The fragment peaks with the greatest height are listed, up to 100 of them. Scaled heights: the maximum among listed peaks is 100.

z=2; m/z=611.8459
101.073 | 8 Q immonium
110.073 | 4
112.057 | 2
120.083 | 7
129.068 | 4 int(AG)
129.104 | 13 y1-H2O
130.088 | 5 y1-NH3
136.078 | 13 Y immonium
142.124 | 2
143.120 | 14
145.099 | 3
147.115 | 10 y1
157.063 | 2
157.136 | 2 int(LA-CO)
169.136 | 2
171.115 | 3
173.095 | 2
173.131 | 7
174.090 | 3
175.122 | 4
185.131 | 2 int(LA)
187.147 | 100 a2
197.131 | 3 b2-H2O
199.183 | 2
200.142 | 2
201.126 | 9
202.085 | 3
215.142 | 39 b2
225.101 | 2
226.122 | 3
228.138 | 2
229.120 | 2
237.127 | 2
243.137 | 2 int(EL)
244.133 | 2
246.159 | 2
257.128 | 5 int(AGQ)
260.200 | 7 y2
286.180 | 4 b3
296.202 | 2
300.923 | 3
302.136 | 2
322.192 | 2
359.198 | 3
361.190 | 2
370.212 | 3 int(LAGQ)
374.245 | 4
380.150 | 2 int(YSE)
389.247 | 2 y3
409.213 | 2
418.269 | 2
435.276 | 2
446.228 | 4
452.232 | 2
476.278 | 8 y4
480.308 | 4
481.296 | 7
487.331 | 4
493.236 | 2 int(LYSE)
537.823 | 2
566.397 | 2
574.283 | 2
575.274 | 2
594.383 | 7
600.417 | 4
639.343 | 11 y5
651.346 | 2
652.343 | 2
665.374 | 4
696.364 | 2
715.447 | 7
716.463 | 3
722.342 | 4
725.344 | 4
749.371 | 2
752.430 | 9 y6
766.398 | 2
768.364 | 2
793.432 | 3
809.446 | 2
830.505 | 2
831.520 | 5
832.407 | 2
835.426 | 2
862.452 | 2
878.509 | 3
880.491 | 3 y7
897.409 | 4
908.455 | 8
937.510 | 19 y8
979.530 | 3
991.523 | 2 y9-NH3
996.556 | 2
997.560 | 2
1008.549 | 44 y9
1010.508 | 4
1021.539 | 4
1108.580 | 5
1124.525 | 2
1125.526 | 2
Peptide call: TLAGQLYSELK
Estimated confidence: confident
Precursor error: +13.7 ppm | Intensity explained: 57% | Bond coverage: 9 of 10 | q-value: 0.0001
Probably co-isolated: ISLDQTEIFR/2 at m/z 611.34, with y1 175.122, b2 201.126, y2 322.192, y3 435.276, y5 665.374, y6 793.432, y7 908.455, y8 1021.539, y9 1108.580

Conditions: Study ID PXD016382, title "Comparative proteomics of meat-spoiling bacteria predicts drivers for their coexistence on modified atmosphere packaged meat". Enzymatic digestion was performed using trypsin. Mass spectrometer Q Exactive HF-X, fragmentation HCD.